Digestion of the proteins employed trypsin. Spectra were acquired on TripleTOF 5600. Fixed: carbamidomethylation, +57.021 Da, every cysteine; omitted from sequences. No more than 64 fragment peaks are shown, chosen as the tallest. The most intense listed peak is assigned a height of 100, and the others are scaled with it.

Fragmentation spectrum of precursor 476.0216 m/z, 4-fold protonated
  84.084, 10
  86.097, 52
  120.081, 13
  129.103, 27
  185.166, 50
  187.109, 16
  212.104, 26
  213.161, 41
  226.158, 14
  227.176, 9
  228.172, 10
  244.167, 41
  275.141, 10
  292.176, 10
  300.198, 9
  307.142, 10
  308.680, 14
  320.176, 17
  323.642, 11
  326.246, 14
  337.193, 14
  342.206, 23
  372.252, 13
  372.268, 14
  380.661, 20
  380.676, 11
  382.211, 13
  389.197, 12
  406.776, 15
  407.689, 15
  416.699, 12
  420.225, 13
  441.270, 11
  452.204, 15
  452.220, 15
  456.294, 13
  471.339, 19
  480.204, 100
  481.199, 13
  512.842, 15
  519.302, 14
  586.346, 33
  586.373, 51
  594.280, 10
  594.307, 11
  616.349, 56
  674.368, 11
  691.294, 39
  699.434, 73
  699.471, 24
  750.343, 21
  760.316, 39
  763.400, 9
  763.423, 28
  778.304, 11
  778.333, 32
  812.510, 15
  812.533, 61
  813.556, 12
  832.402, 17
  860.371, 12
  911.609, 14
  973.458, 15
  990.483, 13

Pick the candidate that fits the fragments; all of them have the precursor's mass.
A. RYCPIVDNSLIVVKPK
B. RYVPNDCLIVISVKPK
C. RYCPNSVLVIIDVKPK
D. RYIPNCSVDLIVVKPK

C

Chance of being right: 99%
Fragment matches:
Imm-L/I: 86.097
y1-H2O: 129.103
int VL-CO: 185.166
int SV: 187.109
int PN: 212.104
int VL: 213.161
y2-H2O: 226.158
int II: 227.176
int VK: 228.172
y2: 244.167
a2: 292.176
b2: 320.176
int LVI: 326.246
b6-H2O++: 380.661
int VIID: 441.270
a3: 452.204
y8++: 456.294
b3: 480.204
y9++: 512.842
y5: 586.346
b5: 691.294
y6: 699.434
b6-H2O: 760.316
b6: 778.333
y7: 812.533
b7-NH3: 860.371
y8: 911.609
b8-NH3: 973.458
b8: 990.483